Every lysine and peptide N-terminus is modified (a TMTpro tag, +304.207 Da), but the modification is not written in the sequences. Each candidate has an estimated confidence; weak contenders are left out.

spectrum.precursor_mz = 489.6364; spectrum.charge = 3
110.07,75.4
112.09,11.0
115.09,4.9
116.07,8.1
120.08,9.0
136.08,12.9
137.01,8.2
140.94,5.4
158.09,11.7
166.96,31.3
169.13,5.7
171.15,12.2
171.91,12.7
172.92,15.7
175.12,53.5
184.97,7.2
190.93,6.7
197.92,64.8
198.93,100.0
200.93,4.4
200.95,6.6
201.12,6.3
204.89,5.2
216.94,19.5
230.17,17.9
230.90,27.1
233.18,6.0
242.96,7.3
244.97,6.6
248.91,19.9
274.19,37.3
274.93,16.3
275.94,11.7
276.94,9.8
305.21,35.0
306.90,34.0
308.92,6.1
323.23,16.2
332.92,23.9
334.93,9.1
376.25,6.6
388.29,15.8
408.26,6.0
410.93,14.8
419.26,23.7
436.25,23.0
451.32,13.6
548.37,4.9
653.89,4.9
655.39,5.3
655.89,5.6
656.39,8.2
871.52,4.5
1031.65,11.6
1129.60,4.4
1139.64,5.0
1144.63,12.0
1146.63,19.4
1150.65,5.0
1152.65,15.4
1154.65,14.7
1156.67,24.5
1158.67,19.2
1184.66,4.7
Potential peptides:
1. MPVKEVR - 0.90
PTMs: only the fixed ones; Formula: C53[13C]14H117N13[15N]4O16S; Theoretical neutral mass: 1465.8936 Da; Explained intensity: 18%; Bonds covered: 3 of 6; Species: Homo sapiens; Residues the ladder does not order: P2-E5
Identified fragments:
175.12: y1
274.19: y2
305.21: tag ion
436.25: b1
158.09: y1-NH3
1031.65: y6
112.09: immonium R-NH3
408.26: a1

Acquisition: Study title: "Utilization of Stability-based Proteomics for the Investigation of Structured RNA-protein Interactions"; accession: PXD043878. Species: Homo sapiens. Sample details: strain: LNCaP; material: nuclear lysate. Peptides were generated by digestion with trypsin. Spectra were acquired by HCD fragmentation; the instrument was Orbitrap Exploris 480.